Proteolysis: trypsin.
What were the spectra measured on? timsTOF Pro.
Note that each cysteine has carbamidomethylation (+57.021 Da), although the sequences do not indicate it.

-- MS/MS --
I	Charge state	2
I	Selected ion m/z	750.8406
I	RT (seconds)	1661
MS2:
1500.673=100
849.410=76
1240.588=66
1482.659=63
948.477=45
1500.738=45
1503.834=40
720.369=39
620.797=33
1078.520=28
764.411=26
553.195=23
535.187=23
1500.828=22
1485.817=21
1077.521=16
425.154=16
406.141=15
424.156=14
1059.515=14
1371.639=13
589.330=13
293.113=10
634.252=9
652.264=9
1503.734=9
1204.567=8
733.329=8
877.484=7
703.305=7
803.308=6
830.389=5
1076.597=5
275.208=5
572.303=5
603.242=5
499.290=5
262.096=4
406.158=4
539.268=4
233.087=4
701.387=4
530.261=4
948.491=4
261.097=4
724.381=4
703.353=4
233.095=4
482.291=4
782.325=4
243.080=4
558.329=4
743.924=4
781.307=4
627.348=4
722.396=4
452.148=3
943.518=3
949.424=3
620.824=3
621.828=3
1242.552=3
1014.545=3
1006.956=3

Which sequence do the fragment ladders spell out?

The neutral mass of the precursor (m/z 750.8406, 2+) is 1499.667 Da.

The y series goes from the C-terminus, and its starting value is water plus a proton (19.018):
y2 275.208: +256.190 = possibly K + K
y(n) 589.330: +314.122 = a mass that would fit Q + W
y(n) 720.369: +131.039 = M
y(n) 849.410: +129.041 = E
y(n) 948.477: +99.067 = V
y(n) 1077.521: +129.044 = E
y(n) 1240.588: +163.067 = Y
y(n) 1371.639: +131.051 = M
Between the last y ion and the whole peptide (MH+): 129.03 = E

b series | from N-terminus | start H+ (1.007):
b(n) 424.156: +423.149 = a gap of unknown composition
b(n) 553.195: +129.039 = E
b(n) 652.264: +99.069 = V
b(n) 781.307: +129.043 = E

These steps get as far as EMYEVEM{314.122}{256.190}, leaving the gaps open.

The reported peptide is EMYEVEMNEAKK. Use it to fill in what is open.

314.122 = NEA (calculated 314.123)
256.190 = KK (calculated 256.190)
Calculated mass 1499.664 Da; observed 1499.667 Da.

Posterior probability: 0.99
Assignments: a2 at 233.095, b2-18 at 243.080, y2 at 275.208, internal YE at 293.113, b3-18 at 406.141, b3 at 424.156, y9-18(2+) at 530.261, b4-18 at 535.187, y9(2+) at 539.268, b4 at 553.195, y5-17 at 572.303, y5 at 589.330, y10(2+) at 620.797, b5-18 at 634.252, b5 at 652.264, y6-17 at 703.353, y6 at 720.369, b6 at 781.307, y7 at 849.410, y8 at 948.477, y9-18 at 1059.515, y9 at 1077.521, y10 at 1240.588, y11 at 1371.639, prec at 1500.673